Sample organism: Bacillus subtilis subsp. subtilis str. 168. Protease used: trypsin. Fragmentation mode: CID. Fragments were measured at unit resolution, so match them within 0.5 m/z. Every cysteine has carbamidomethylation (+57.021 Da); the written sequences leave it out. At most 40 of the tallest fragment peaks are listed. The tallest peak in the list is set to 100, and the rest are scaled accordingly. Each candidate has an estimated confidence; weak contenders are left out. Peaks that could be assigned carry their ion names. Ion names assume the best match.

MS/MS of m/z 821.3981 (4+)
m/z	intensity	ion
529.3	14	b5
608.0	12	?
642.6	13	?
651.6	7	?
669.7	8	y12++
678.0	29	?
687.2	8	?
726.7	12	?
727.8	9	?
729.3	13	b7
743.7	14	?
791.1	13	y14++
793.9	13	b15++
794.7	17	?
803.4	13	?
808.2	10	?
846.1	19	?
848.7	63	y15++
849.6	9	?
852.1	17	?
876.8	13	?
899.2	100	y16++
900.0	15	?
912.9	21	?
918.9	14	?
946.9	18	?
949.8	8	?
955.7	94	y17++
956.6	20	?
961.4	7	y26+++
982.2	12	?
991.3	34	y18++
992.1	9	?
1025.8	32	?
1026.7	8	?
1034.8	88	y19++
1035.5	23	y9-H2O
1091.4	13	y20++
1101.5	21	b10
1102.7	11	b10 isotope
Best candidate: ATDLQSIQDEISALTDEIDGISNRTEFN[Deamidated]GK with an M+1 precursor, 85%
PTMs: deamidation on N28 | Chemical formula: C137H221N37O56 | Explained intensity: 59% | Cleavages seen: 11 of 29 | Protein match: Flagellin (hag, P02968) | Location: 106-135 | Taxon: Bacillus subtilis | Stretches of unproven order: A1-L4, S6-I7, Q8-E10, E17-I18, D19-K30